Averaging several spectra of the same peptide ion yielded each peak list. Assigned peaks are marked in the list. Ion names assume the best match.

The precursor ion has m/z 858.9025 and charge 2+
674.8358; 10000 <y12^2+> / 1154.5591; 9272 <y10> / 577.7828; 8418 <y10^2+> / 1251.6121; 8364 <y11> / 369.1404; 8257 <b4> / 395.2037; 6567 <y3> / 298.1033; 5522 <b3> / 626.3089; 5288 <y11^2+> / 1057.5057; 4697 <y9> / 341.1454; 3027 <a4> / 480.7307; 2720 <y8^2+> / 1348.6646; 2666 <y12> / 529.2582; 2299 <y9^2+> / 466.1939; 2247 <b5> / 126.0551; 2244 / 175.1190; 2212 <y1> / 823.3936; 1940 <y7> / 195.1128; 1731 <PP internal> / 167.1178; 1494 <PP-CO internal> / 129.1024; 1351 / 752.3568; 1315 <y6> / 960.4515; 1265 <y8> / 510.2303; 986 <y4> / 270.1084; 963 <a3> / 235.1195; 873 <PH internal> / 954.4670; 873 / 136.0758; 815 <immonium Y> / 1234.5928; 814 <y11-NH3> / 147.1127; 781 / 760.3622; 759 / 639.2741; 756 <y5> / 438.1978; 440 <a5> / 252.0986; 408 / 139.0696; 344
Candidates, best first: {"Q[Gln->pyro-Glu]DAAPPPPHAIEDGYR": 0.99}
PTMs: cyclisation to pyroglutamate on Q1
Calculated monoisotopic mass: 1715.7903 Da
Share of listed intensity explained: 93%
Cleavages seen: 12 of 15

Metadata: The biological source of the sample is Escherichia coli. Frag. method: HCD.